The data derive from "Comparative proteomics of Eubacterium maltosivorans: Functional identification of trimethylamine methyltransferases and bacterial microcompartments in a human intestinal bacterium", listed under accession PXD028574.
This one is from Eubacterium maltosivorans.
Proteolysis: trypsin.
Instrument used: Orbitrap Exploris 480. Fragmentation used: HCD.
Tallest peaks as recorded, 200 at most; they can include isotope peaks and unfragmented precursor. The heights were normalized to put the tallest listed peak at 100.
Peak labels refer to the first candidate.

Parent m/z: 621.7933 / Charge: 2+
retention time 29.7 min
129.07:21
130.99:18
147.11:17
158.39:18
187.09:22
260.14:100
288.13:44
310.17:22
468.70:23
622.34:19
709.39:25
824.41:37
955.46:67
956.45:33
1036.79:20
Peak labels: 147.11 is y1; 260.14 is a2; 288.13 is b2; 310.17 is y2; 709.39 is y6; 824.41 is y7; 955.46 is y8
Candidate sequences:
1) TWMDSLAQYK | 0.99
Modified residues: none
Calculated mass: 1241.5751 Da
Precursor mass error: -2.4 ppm
Bond coverage: 5 of 9
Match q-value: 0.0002
Protein: Cysteine--tRNA ligase (cysS, A0A4P9C7G6)
Position in protein: 342-351
Species: Eubacterium maltosivorans